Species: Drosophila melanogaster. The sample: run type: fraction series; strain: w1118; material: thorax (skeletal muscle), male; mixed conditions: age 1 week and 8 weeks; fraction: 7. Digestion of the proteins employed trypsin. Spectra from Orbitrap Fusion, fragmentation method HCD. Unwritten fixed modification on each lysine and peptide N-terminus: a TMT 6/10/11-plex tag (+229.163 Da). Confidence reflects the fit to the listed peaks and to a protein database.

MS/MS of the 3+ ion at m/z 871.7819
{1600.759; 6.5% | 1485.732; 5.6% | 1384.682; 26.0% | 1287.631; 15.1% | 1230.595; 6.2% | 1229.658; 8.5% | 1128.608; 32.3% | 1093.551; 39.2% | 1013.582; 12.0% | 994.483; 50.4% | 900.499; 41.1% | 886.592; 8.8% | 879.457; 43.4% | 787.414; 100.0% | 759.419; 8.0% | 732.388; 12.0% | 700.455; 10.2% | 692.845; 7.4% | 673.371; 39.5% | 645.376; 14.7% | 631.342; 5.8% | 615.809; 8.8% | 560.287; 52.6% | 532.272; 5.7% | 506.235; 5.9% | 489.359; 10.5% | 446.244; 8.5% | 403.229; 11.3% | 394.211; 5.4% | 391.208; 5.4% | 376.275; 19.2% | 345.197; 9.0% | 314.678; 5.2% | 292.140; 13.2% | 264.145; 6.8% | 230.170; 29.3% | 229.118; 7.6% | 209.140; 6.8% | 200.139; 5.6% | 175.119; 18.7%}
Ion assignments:
  175.12 y1
  403.23 y3
  532.27 y4
  631.34 y5
  732.39 y6
  879.46 y7
  994.48 y8
  1093.55 y9
  615.81 y10++
  1287.63 y11
  1384.68 y12
  692.85 y12++
  1485.73 y13
  1600.76 y14
  345.20 b1
  446.24 b2
  560.29 b3
  673.37 b4
  787.41 b5
  900.50 b6
  1013.58 b7
  1128.61 b8
  1229.66 b9
  645.38 a4
  759.42 a5
  229.12 internal-ID
  292.14 internal-PGH
  391.21 internal-PGHV
  506.24 internal-PGHVD
  230.17 tag ion
Best candidate: DTNINIIDTPGHVDFTVEVER
Posterior probability: 0.99
Molecular formula: C111[13C]4H182N29[15N]O39
Calculated monoisotopic mass: 2612.3285 Da
Matched intensity: 88%
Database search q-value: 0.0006
Protein match: Elongation factor G, mitochondrial (mEFG1, Q9VM33)
Species: Drosophila melanogaster
Observed mass: 2612.324 Da
Stretches of unproven order: V19-E20